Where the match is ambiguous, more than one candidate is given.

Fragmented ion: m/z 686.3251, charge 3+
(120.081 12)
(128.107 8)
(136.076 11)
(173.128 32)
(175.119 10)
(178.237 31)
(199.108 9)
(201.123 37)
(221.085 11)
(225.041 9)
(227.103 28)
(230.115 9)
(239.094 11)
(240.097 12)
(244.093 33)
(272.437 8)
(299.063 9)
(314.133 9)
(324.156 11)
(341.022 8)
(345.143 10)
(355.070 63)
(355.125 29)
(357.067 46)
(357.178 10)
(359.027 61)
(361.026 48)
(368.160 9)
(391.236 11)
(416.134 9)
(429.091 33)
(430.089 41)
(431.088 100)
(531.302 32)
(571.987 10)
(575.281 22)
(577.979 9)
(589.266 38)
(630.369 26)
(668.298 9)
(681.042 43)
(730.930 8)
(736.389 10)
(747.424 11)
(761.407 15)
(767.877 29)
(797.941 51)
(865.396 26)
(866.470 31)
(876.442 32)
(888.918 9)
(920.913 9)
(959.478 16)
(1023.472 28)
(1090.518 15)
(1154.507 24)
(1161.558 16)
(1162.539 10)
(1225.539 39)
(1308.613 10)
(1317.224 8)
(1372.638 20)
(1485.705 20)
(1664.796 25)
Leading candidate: VTQDQLFAMM[+15.9949]DMVNNKR
Confidence in the match: 0.98
Mods: oxidation on M10 | Calculated monoisotopic mass: 2055.9540 Da | Precursor error: -0.3 ppm | Share of listed intensity explained: 30% | Bonds covered: 11 of 16 | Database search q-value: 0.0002 | Protein's organism: Trichoplusia ni | Neutral mass: 2055.953 Da | Stretches of unproven order: V1-T2, Q3-Q5, N14-K16
Peak annotations:
(120.081 12) "imm(F)"
(128.107 8) "unassigned"
(136.076 11) "unassigned"
(173.128 32) "a2"
(175.119 10) "y1"
(178.237 31) "unassigned"
(199.108 9) "unassigned"
(201.123 37) "b2"
(221.085 11) "unassigned"
(225.041 9) "unassigned"
(227.103 28) "unassigned"
(230.115 9) "unassigned"
(239.094 11) "unassigned"
(240.097 12) "unassigned"
(244.093 33) "unassigned"
(272.437 8) "unassigned"
(299.063 9) "unassigned"
(314.133 9) "unassigned"
(324.156 11) "unassigned"
(341.022 8) "unassigned"
(345.143 10) "int(TQD)"
(355.070 63) "unassigned"
(355.125 29) "unassigned"
(357.067 46) "unassigned"
(357.178 10) "int(DQL)"
(359.027 61) "unassigned"
(361.026 48) "unassigned"
(368.160 9) "unassigned"
(391.236 11) "unassigned"
(416.134 9) "unassigned"
(429.091 33) "unassigned"
(430.089 41) "unassigned"
(431.088 100) "unassigned"
(531.302 32) "y4"
(571.987 10) "unassigned"
(575.281 22) "unassigned"
(577.979 9) "unassigned"
(589.266 38) "unassigned"
(630.369 26) "y5"
(668.298 9) "unassigned"
(681.042 43) "unassigned"
(730.930 8) "unassigned"
(736.389 10) "unassigned"
(747.424 11) "unassigned"
(761.407 15) "y6"
(767.877 29) "unassigned"
(797.941 51) "unassigned"
(865.396 26) "unassigned"
(866.470 31) "unassigned"
(876.442 32) "y7"
(888.918 9) "unassigned"
(920.913 9) "unassigned"
(959.478 16) "y8-CH4SO"
(1023.472 28) "y8"
(1090.518 15) "y9-CH4SO"
(1154.507 24) "y9"
(1161.558 16) "y10-CH4SO"
(1162.539 10) "unassigned"
(1225.539 39) "y10"
(1308.613 10) "y11-CH4SO"
(1317.224 8) "unassigned"
(1372.638 20) "y11"
(1485.705 20) "y12"
(1664.796 25) "y14-CH4SO"

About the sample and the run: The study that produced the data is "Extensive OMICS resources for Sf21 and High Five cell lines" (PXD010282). Species listed for the study: Spodoptera frugiperda and Trichoplusia ni. Proteins were proteolysed with trypsin. Processing: isotope clusters collapsed and converted to charge 1; other peaks left as measured.